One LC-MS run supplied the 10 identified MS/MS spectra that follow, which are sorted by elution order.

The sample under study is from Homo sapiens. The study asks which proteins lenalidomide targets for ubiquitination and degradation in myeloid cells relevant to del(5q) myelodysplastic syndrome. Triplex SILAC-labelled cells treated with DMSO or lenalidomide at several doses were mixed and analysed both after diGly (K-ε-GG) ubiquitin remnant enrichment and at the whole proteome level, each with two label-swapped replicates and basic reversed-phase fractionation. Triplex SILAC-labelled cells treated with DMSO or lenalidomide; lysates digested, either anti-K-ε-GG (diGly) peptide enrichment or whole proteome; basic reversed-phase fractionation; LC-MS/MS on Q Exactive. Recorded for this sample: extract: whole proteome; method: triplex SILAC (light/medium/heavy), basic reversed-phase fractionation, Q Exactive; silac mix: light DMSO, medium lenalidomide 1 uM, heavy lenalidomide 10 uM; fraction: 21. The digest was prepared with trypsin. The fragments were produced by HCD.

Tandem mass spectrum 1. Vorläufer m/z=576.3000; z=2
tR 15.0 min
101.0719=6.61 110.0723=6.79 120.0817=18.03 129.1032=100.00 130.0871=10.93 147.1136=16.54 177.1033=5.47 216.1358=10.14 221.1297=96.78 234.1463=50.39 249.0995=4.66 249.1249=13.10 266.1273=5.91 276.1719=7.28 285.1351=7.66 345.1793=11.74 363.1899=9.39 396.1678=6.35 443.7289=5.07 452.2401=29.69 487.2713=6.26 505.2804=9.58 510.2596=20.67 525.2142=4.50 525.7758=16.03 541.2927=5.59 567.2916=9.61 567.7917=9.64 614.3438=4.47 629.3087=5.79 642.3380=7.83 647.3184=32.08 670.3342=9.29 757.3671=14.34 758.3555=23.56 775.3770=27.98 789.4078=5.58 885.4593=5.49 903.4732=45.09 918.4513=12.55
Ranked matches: {"TFKQHFESK": "99%"}
Chemical formula: C53H78N14O15
Monoisotopic mass: 1150.5771 Da
Bonds covered: 8 of 8
Protein match: Zinc finger protein 706 (ZNF706, Q9Y5V0)
Location: 53-61
Protein's organism: Homo sapiens
Identified fragments:
- imm. Q, 101.0719
- imm. H, 110.0723
- imm. F, 120.0817
- y1-H2O, 129.1032
- y1-NH3, 130.0871
- y1, 147.1136
- y2-H2O, 216.1358
- a2, 221.1297
- y2, 234.1463
- b2, 249.1249
- internal QH, 266.1273
- internal FK, 276.1719
- internal HF, 285.1351
- y3-H2O, 345.1793
- y3, 363.1899
- y7-NH3++, 443.7289
- y7++, 452.2401
- b4-H2O, 487.2713
- b4, 505.2804
- y4, 510.2596
- y8++, 525.7758
- internal FKQH, 541.2927
- precursor-H2O++, 567.2916
- precursor-NH3++, 567.7917
- a5, 614.3438
- y5-H2O, 629.3087
- b5, 642.3380
- y5, 647.3184
- y6-H2O, 757.3671
- y6-NH3, 758.3555
- y6, 775.3770
- b6, 789.4078
- y7-H2O, 885.4593
- y7, 903.4732
- b7, 918.4513

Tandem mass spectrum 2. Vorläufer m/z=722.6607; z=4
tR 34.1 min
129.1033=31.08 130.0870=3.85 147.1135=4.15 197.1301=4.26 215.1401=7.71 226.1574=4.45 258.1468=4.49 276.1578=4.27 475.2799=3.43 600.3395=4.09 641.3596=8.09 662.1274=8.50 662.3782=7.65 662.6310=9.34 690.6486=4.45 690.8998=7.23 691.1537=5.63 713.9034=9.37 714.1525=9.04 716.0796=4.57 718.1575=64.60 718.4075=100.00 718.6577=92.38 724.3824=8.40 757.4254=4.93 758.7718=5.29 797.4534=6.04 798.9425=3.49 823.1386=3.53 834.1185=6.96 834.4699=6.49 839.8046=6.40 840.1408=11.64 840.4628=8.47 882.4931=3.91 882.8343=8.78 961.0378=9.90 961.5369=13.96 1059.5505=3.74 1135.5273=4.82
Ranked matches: {"ELKQDKPKPNLNNLRKEEIPVQEK": "90%"}
Chemical formula: C126H215N37O40
Monoisotopic mass: 2886.5927 Da
Bonds covered: 9 of 23
Protein match: RAD51-associated protein 1 (RAD51AP1, Q96B01)
Location: 42-65
Protein's organism: Homo sapiens
Identified fragments:
- y1-H2O, 129.1033
- y1-NH3, 130.0870
- y1, 147.1135
- internal PV, 197.1301
- a2, 215.1401
- internal KP, 226.1574
- y2-H2O, 258.1468
- y2, 276.1578
- b8-H2O++, 475.2799
- y5, 600.3395
- y22++++, 662.1274
- y22++++ M+1, 662.3782
- y22++++ M+2, 662.6310
- y18+++, 716.0796
- precursor-H2O++++, 718.1575
- precursor-NH3++++, 718.4075
- precursor-NH3++++ M+1, 718.6577
- y19+++, 758.7718
- y13++, 798.9425
- y21+++, 839.8046
- y21+++ M+1, 840.1408
- y22+++, 882.4931
- y22+++ M+1, 882.8343
- y16++, 961.0378
- y16++ M+1, 961.5369

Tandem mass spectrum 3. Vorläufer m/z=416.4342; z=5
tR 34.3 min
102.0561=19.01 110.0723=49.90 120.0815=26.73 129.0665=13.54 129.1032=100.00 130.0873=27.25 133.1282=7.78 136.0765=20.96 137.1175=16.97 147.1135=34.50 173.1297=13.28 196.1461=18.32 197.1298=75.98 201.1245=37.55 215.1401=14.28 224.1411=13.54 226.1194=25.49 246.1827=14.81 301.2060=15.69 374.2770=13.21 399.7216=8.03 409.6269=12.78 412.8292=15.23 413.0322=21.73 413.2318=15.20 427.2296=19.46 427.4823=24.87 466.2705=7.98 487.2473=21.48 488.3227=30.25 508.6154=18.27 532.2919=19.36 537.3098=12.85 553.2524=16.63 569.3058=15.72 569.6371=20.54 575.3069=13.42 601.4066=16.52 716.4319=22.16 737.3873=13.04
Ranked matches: {"QLIEAHEQGKDIDLNKVK": "99%"}
Chemical formula: C90H152N26O30
Monoisotopic mass: 2077.1168 Da
Bonds covered: 9 of 17
Protein match: Elongator complex protein 3 (ELP3, Q9H9T3)
Location: 25-42
Protein's organism: Homo sapiens
Identified fragments:
- imm. E, 102.0561
- imm. H, 110.0723
- y1-H2O, 129.1032
- y1-NH3, 130.0873
- y1, 147.1135
- b2-H2O, 224.1411
- y2, 246.1827
- y5++, 301.2060
- y3, 374.2770
- precursor-H2O^5, 412.8292
- precursor-NH3^5, 413.0322
- precursor-NH3^5 M+1, 413.2318
- b4-H2O, 466.2705
- y4, 488.3227
- y13+++, 508.6154
- y14+++, 532.2919
- b5-H2O, 537.3098
- y15+++, 575.3069
- y5, 601.4066
- y6, 716.4319

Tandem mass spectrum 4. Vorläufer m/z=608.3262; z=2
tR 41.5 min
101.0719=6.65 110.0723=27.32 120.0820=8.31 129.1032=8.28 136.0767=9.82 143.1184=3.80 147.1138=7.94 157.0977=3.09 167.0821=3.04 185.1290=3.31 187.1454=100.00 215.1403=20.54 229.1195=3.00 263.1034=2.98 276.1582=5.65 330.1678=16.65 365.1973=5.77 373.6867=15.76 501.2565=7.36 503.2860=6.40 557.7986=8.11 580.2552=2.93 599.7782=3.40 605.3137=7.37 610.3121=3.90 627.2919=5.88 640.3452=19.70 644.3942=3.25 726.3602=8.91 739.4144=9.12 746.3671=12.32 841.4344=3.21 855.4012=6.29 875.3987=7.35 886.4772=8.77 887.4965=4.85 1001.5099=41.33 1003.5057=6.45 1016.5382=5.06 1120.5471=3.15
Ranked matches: {"TIDFVHQVEK": "99%"}
Chemical formula: C55H86N14O17
Monoisotopic mass: 1214.6295 Da
Bonds covered: 8 of 9
Protein match: Spatacsin (SPG11, Q96JI7)
Location: 789-798
Protein's organism: Homo sapiens
Identified fragments:
- imm. Q, 101.0719
- imm. H, 110.0723
- imm. F, 120.0820
- y1-H2O, 129.1032
- y1, 147.1138
- a2, 187.1454
- b2, 215.1403
- internal ID, 229.1195
- internal DF, 263.1034
- y2, 276.1582
- b3, 330.1678
- internal VHQ, 365.1973
- y8++, 501.2565
- y4, 503.2860
- y9++, 557.7986
- y5, 640.3452
- y6, 739.4144
- y7, 886.4772
- y8, 1001.5099

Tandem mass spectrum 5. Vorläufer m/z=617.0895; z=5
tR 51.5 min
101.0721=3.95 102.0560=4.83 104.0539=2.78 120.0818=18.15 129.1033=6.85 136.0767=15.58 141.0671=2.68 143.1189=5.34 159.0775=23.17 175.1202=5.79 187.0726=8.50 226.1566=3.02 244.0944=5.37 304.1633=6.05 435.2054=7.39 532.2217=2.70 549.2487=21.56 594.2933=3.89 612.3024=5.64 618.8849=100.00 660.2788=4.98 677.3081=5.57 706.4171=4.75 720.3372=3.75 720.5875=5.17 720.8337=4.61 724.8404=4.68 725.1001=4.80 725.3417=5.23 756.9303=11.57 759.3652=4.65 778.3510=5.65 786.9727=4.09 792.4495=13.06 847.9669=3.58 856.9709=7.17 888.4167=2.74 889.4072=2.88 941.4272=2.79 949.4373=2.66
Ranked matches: {"DAGLSFKDDMPKSDVNKEYYTQNMER": "90%"}
Chemical formula: C131H201N35O47S2
Monoisotopic mass: 3080.3856 Da
Bonds covered: 10 of 25
Protein match: Pre-mRNA-splicing factor RBM22 (RBM22, Q9NW64)
Location: 98-123
Protein's organism: Homo sapiens
Identified fragments:
- imm. Q, 101.0721
- imm. E, 102.0560
- imm. M, 104.0539
- imm. F, 120.0818
- imm. Y, 136.0767
- a2, 159.0775
- y1, 175.1202
- b2, 187.0726
- b3, 244.0944
- y2, 304.1633
- y3, 435.2054
- y4-NH3, 532.2217
- y4, 549.2487
- y5-NH3, 660.2788
- y5, 677.3081
- y6, 778.3510
- y7, 941.4272
- b9, 949.4373

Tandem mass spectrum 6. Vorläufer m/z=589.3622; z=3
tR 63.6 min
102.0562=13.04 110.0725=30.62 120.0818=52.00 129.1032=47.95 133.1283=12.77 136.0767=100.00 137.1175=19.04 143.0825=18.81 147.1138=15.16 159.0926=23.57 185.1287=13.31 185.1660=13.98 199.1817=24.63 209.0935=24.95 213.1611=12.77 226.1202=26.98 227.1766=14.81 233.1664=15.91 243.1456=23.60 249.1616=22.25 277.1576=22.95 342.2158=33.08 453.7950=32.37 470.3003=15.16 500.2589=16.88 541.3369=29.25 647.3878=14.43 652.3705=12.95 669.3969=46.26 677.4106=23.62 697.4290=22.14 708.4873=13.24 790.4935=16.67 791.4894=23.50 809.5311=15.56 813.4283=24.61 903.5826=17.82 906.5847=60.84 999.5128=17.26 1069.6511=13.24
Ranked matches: {"NKVIIEYPTLHVVLK": "99%"}
Chemical formula: C84H140N20O21
Monoisotopic mass: 1765.0502 Da
Bonds covered: 7 of 14
Protein match: Box C/D snoRNA protein 1 (ZNHIT6, Q9NWK9)
Location: 432-446
Protein's organism: Homo sapiens
Identified fragments:
- imm. E, 102.0562
- imm. H, 110.0725
- y1-H2O, 129.1032
- imm. Y, 136.0767
- y1, 147.1138
- internal VI-CO, 185.1660
- internal II-CO, 199.1817
- internal VI, 213.1611
- b2-NH3, 226.1202
- internal II, 227.1766
- b2, 243.1456
- b3, 342.2158
- y8++, 453.7950
- y11-H2O++, 647.3878
- b6, 697.4290
- y6, 708.4873
- y7, 809.5311
- y8, 906.5847
- y9, 1069.6511

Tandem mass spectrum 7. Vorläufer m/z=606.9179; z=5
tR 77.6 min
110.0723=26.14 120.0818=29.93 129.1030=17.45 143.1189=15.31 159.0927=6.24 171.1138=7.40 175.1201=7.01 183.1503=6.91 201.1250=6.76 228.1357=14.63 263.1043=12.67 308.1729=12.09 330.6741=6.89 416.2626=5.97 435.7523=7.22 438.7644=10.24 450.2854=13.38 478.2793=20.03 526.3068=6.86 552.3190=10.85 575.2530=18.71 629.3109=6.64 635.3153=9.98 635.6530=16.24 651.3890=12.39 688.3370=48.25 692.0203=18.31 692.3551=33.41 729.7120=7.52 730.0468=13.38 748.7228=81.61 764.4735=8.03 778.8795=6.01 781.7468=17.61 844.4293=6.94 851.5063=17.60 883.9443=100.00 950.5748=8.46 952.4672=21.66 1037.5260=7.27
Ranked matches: {"AKEMDLVGLGLHPLFSSRFEEEELQR": "90%"}
Chemical formula: C134H212N36O42S
Monoisotopic mass: 3029.5281 Da
Bonds covered: 10 of 25
Protein match: ATP-dependent RNA helicase DDX54 (DDX54, Q8TDD1)
Location: 534-559
Protein's organism: Homo sapiens
Identified fragments:
- imm. H, 110.0723
- imm. F, 120.0818
- internal GL-CO, 143.1189
- internal GL, 171.1138
- y1, 175.1201
- internal GLG, 228.1357
- internal GLH, 308.1729
- y3, 416.2626
- b5, 575.2530
- y15+++, 635.3153
- y15+++ M+1, 635.6530
- b6, 688.3370
- y17+++, 692.0203
- y17+++ M+1, 692.3551
- y18+++, 729.7120
- y18+++ M+1, 730.0468
- y19+++, 748.7228
- y12++, 778.8795
- y20+++, 781.7468
- b8, 844.4293
- y14++, 883.9443
- y15++, 952.4672
- y17++, 1037.5260

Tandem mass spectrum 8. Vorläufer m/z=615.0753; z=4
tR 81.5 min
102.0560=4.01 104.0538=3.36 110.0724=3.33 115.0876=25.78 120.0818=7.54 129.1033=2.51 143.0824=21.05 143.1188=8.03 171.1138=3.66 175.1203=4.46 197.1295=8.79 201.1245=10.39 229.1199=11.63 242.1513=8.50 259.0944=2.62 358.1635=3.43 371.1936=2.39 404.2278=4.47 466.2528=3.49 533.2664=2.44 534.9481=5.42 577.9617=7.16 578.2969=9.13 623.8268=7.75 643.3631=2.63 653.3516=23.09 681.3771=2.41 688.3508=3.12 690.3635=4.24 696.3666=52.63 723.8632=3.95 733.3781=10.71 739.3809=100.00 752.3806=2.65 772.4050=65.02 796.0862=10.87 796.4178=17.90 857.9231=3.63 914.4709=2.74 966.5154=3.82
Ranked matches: {"AAVEELLERAESVERLEEAASR": "99%"}
Chemical formula: C102H173N31O39
Monoisotopic mass: 2456.2507 Da
Bonds covered: 14 of 21
Protein match: Tubulin-specific chaperone C (TBCC, Q15814)
Location: 69-90
Protein's organism: Homo sapiens
Identified fragments:
- imm. E, 102.0560
- a2, 115.0876
- b2, 143.0824
- internal AV-CO, 143.1188
- internal AV, 171.1138
- y1, 175.1203
- internal VE-CO, 201.1245
- internal VE, 229.1199
- b3, 242.1513
- internal EE, 259.0944
- internal VEE, 358.1635
- b4, 371.1936
- y4, 404.2278
- y8++, 466.2528
- y5, 533.2664
- y14+++, 534.9481
- y15+++, 577.9617
- y15+++ M+1, 578.2969
- y11++, 623.8268
- y17+++, 653.3516
- y12++, 688.3508
- b13-H2O++, 690.3635
- y18+++, 696.3666
- y13++, 723.8632
- y19+++, 739.3809
- y20+++, 772.4050
- y21+++, 796.0862
- y21+++ M+1, 796.4178
- y15-NH3++, 857.9231
- y8-NH3, 914.4709

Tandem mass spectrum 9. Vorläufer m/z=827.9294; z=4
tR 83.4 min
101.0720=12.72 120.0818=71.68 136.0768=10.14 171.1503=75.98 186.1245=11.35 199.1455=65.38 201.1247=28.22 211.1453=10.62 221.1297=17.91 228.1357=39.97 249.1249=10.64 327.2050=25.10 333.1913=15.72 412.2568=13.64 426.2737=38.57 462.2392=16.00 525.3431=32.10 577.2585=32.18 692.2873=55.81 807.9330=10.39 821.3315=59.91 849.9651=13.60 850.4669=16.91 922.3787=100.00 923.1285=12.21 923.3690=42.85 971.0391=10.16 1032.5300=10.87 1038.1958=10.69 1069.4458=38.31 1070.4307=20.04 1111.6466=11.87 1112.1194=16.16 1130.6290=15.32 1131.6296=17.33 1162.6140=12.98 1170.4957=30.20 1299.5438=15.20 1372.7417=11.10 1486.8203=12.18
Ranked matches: {"VVINVPIFKDKNTPSPFIETFTEDDEASR": "90%"}
Chemical formula: C149H230N36O49
Monoisotopic mass: 3307.6612 Da
Bonds covered: 12 of 28
Protein match: Glutamate--cysteine ligase catalytic subunit (GCLC, P48506)
Location: 201-229
Protein's organism: Homo sapiens
Identified fragments:
- imm. F, 120.0818
- a2, 171.1503
- b2, 199.1455
- internal PI, 211.1453
- internal TF-CO, 221.1297
- internal IN, 228.1357
- internal TF, 249.1249
- internal VIN, 327.2050
- y3, 333.1913
- b4, 426.2737
- y4, 462.2392
- b5, 525.3431
- y5, 577.2585
- y6, 692.2873
- y7, 821.3315
- y8, 922.3787
- y9, 1069.4458
- b20-NH3++, 1112.1194
- y10, 1170.4957
- y11, 1299.5438

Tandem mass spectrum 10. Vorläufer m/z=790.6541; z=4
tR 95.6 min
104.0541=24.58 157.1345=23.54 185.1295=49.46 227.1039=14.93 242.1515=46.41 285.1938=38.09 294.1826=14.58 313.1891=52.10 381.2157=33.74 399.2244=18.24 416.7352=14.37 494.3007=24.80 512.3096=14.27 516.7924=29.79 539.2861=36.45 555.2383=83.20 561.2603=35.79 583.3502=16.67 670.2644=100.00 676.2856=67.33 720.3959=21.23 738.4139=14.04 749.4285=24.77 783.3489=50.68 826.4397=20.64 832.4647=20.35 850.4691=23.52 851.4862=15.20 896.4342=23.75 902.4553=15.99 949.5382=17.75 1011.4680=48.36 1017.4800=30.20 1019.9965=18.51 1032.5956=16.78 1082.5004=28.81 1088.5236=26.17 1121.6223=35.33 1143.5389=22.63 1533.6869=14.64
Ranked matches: {"IAGAPEPLTVTAPSLTIAENMADLIDGYC[+57.0215]R": "90%"}
Chemical formula: C137H223N35O46S2
Monoisotopic mass: 3158.5628 Da
Bonds covered: 14 of 29
Protein match: Focal adhesion kinase 1 (PTK2, Q05397)
Location: 320-349
Protein's organism: Homo sapiens
Identified fragments:
- imm. M, 104.0541
- a2, 157.1345
- b2, 185.1295
- internal PE, 227.1039
- b3, 242.1515
- a4, 285.1938
- b4, 313.1891
- internal PSLT, 399.2244
- internal PLTVT, 512.3096
- b6, 539.2861
- y4, 555.2383
- internal PLTVTA, 583.3502
- y5, 670.2644
- b8, 749.4285
- y6, 783.3489
- b9-H2O, 832.4647
- b9, 850.4691
- y7, 896.4342
- b10, 949.5382
- y8, 1011.4680
- y18++, 1019.9965
- y9, 1082.5004
- b12, 1121.6223